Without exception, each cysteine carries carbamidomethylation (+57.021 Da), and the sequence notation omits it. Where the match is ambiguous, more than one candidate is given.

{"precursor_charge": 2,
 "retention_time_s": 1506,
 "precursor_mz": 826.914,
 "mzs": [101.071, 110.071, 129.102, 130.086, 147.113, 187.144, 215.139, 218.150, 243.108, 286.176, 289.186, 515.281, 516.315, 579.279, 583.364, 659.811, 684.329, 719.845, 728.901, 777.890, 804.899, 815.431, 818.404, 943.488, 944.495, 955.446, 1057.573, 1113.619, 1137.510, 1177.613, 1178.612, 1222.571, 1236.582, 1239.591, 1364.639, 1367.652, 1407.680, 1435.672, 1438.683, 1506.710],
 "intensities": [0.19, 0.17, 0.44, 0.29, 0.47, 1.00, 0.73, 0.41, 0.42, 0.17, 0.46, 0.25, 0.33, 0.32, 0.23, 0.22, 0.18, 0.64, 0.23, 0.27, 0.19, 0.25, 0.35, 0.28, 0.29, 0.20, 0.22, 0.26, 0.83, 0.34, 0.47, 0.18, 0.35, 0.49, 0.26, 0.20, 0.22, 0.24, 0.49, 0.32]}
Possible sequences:
- TIAQGNLSNTDVQAAK, carrying a sodium ion in place of a proton (+21.982 Da) at an undetermined site (90%)
Protein match: Cytochrome b-c1 complex subunit 2, mitochondrial (UQCRC2, P22695)
Measured neutral mass: 1651.813 Da
Fragment assignments: y1+ 147.11 | y2+ 218.15 | y3+ 289.19 | y5+ 516.32 | y9+ 955.45 | y12+ 1239.59 | y13+ 1367.65 | y13++ 684.33 | y14+ 1438.68 | y14++ 719.85 | b2+ 215.14 | b3+ 286.18 | b11+ 1137.51 | b12+ 1236.58 | b13+ 1364.64 | b14+ 1435.67 | b15+ 1506.71 | y1-H2O+ 129.10 | y1-NH3+ 130.09 | y12-NH3+ 1222.57 | a2+ 187.14 | a14+ 1407.68 | parent-NH3++ 818.40 | Imm-Q 101.07

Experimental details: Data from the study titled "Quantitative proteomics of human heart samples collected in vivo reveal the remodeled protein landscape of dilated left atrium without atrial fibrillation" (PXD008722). Sample origin: Homo sapiens. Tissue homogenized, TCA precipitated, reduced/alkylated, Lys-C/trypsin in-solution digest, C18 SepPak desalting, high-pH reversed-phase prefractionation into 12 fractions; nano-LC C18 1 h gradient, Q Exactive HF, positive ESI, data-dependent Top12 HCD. Sample conditions: material: right atrium biopsy; clinical group: mitral valve regurgitation; fraction: 11. The proteins had been digested by trypsin. MS2 fragmentation method: HCD.